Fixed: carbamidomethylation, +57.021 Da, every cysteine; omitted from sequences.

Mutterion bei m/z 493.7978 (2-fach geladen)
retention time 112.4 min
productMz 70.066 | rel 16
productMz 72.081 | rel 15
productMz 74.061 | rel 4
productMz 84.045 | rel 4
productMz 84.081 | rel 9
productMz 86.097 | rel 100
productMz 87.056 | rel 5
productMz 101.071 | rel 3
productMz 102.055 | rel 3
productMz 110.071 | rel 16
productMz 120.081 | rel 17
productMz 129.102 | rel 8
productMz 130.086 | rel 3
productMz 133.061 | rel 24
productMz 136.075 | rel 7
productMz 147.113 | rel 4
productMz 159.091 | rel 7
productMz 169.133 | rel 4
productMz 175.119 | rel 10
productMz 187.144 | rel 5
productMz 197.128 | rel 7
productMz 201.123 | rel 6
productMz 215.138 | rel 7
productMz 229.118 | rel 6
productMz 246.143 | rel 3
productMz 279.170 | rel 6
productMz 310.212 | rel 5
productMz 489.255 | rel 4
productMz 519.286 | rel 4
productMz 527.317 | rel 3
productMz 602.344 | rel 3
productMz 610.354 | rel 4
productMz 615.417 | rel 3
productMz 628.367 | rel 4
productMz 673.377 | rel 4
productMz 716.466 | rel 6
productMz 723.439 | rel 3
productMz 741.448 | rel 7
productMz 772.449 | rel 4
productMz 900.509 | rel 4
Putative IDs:
1. KGDILTLLN, probability 0.99
Molecular formula: C44H79N11O14
Calculated mass: 985.5808 Da
Explained intensity: 53%
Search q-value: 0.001
Organism: Mus musculus
Measured neutral mass: 985.581 Da
Order not fixed by the main ion series: K1-L5
Marked peaks:
productMz 70.066 | rel 16 | annotation ?
productMz 72.081 | rel 15 | annotation ?
productMz 74.061 | rel 4 | annotation immonium T
productMz 84.045 | rel 4 | annotation ?
productMz 84.081 | rel 9 | annotation immonium K-NH3
productMz 86.097 | rel 100 | annotation immonium L/I
productMz 87.056 | rel 5 | annotation immonium N
productMz 101.071 | rel 3 | annotation ?
productMz 102.055 | rel 3 | annotation ?
productMz 110.071 | rel 16 | annotation ?
productMz 120.081 | rel 17 | annotation ?
productMz 129.102 | rel 8 | annotation ?
productMz 130.086 | rel 3 | annotation ?
productMz 133.061 | rel 24 | annotation y1
productMz 136.075 | rel 7 | annotation ?
productMz 147.113 | rel 4 | annotation ?
productMz 159.091 | rel 7 | annotation ?
productMz 169.133 | rel 4 | annotation ?
productMz 175.119 | rel 10 | annotation ?
productMz 187.144 | rel 5 | annotation int(LT-CO)
productMz 197.128 | rel 7 | annotation int(LT-H2O)
productMz 201.123 | rel 6 | annotation ?
productMz 215.138 | rel 7 | annotation int(LT)
productMz 229.118 | rel 6 | annotation y2-NH3
productMz 246.143 | rel 3 | annotation y2
productMz 279.170 | rel 6 | annotation ?
productMz 310.212 | rel 5 | annotation ?
productMz 489.255 | rel 4 | annotation ?
productMz 519.286 | rel 4 | annotation ?
productMz 527.317 | rel 3 | annotation b5
productMz 602.344 | rel 3 | annotation ?
productMz 610.354 | rel 4 | annotation b6-H2O
productMz 615.417 | rel 3 | annotation ?
productMz 628.367 | rel 4 | annotation b6
productMz 673.377 | rel 4 | annotation ?
productMz 716.466 | rel 6 | annotation ?
productMz 723.439 | rel 3 | annotation b7-H2O
productMz 741.448 | rel 7 | annotation b7
productMz 772.449 | rel 4 | annotation ?
productMz 900.509 | rel 4 | annotation ?

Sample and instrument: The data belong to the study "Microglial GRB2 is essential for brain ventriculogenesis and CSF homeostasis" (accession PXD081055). Source species: Mus musculus. Conditions of this sample: material: whole brain; genotype: wild type (Grb2 fl/fl control). Proteolysis was carried out with trypsin. Instrument used: Q Exactive Plus. Fragmentation used: HCD.